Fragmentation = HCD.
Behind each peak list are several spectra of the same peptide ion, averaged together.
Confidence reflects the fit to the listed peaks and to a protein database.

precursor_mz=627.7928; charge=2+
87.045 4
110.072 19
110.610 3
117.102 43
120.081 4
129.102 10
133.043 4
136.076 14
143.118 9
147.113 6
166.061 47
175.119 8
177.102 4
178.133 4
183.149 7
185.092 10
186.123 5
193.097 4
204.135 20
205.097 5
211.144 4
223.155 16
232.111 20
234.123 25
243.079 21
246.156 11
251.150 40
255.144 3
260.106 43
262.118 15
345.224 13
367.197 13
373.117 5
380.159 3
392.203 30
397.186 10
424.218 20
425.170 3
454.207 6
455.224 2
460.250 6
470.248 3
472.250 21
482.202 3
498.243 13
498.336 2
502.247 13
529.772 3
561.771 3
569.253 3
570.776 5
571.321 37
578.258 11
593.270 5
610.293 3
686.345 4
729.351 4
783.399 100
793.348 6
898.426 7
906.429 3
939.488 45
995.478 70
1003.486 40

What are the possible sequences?
VC(+57.02)PDPDVPEAR
Confidence: very high

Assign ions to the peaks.
175.12: y1, 246.16: y2, 472.25: y4, 571.32: y5, 686.35: y6, 783.40: y7, 392.20: y7^2, 898.43: y8, 995.48: y9, 498.24: y9^2, 578.26: y10^2, 260.11: b2, 455.22: y4-17, 232.11: a2, 373.12: internal C(+57.02)PD, 425.17: internal PDPD, 133.04: imm(C(cam))

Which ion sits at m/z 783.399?
You are looking at y7 at m/z 783.399, which corresponds to the last 7 residues (PDVPEAR), charge 1+.